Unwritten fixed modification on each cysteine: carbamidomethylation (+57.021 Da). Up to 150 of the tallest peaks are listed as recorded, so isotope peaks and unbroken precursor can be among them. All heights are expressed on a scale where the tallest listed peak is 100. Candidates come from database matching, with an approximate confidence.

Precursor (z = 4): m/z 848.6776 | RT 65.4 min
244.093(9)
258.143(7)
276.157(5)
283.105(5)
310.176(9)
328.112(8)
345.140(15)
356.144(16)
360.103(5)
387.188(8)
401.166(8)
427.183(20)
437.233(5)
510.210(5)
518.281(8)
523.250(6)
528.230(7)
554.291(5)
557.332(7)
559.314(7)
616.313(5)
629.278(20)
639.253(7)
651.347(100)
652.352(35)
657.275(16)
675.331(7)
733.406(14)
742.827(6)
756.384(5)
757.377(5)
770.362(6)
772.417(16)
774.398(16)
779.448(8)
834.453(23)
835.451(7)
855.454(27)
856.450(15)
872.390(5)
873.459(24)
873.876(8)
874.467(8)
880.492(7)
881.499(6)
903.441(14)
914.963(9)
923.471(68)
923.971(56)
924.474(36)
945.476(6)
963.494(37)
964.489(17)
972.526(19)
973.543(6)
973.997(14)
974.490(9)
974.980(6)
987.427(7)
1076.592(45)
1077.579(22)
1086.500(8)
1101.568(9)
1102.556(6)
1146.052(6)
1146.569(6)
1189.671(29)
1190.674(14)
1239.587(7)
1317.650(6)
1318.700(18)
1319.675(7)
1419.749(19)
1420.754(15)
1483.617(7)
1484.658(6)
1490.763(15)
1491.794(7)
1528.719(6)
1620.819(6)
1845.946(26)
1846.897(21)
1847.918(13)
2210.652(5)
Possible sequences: {"VVTKESQTVETDQTPEEATEIIETSKIEEK": "confident"}
Mods: none
Molecular formula: C143H239N35O59
Calculated mass: 3390.6777 Da
Precursor error: +1.0 ppm
Intensity explained: 67%
Protein match: Secreted protein (SMU_1787c, Q8DSJ6)
Position in protein: 82-111
Species: Streptococcus mutans
Assignments: 244.093 -> internal DQ, 258.143 -> y2-H2O, 276.157 -> y2, 345.140 -> internal ESQ, 356.144 -> internal PEE, 387.188 -> y3-H2O, 427.183 -> internal PEEA, 437.233 -> b8²⁺, 518.281 -> y4, 528.230 -> internal PEEAT, 557.332 -> b5, 651.347 -> y11-NH3²⁺, 733.406 -> y6, 772.417 -> b7, 834.453 -> y7, 835.451 -> y7 iso1, 855.454 -> b8-H2O, 856.450 -> b8-H2O iso1, 873.459 -> b8, 874.467 -> b8 iso1, 914.963 -> y16-NH3²⁺, 923.471 -> y16²⁺, 923.971 -> y16²⁺ iso1, 924.474 -> y16²⁺ iso2, 945.476 -> y8-H2O, 963.494 -> y8, 972.526 -> b9, 973.997 -> y17²⁺, 974.490 -> y17²⁺ iso1, 1076.592 -> y9, 1101.568 -> b10, 1146.052 -> y20²⁺, 1189.671 -> y10, 1190.674 -> y10 iso1, 1317.650 -> b12, 1318.700 -> y11, 1419.749 -> y12, 1420.754 -> y12 iso1, 1490.763 -> y13, 1528.719 -> b14-H2O, 1845.946 -> y16

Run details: The sample comes from Streptococcus mutans serotype C. Conditions of this sample: material: cytoplasmic membrane; medium: Terleckyj defined medium; genotype: sfp deletion. Proteins were subjected to digestion with trypsin. The instrument was Q Exactive HF.